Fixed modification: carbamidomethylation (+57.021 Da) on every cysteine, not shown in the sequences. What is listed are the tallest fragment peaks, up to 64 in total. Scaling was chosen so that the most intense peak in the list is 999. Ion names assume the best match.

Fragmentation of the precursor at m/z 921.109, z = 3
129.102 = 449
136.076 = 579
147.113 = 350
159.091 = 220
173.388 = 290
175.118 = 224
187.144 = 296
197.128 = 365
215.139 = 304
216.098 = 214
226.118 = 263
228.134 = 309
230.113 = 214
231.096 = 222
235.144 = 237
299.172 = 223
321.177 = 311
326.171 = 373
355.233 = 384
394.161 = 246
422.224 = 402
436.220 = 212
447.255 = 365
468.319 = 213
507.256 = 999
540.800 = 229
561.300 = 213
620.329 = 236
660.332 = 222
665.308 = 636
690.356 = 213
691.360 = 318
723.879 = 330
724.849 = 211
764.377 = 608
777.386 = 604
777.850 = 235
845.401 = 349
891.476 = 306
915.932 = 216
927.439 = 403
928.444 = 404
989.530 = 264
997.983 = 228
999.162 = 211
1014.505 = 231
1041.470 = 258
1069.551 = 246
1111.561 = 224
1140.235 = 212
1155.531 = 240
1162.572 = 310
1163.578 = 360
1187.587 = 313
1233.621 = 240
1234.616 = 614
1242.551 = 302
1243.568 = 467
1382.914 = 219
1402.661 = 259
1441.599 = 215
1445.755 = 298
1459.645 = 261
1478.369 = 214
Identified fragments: y6 (665.308), y7 (764.377), Imm-Y (136.076), y1-H2O (129.102), y8 M+1 (928.444), y8 (927.439), y4 (422.224), b3-H2O (326.171), b2-H2O (197.128), y1 (147.113), b11-NH3 (1187.587), y3 (321.177), b2 (215.139), y11 (1242.551), a2 (187.144), b9 (989.530), int(TEY) (394.161), y10 (1155.531), b5 (620.329), int(LGQ) (299.172), y13-NH3 (1441.599)
Top candidate: LTEYLGQLASQVSESNNYVDQTSSK - 99%
Modifications: none
Monoisotopic mass: 2760.3090 Da
Share of listed intensity explained: 37%
Bonds covered: 11 of 24
Observed mass: 2760.305 Da

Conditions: Recorded for this sample: organism: human gut microbiota; material: fecal microbes (stool). Enzymatic digestion was performed using trypsin. Fragmentation: HCD; instrument: Orbitrap Fusion.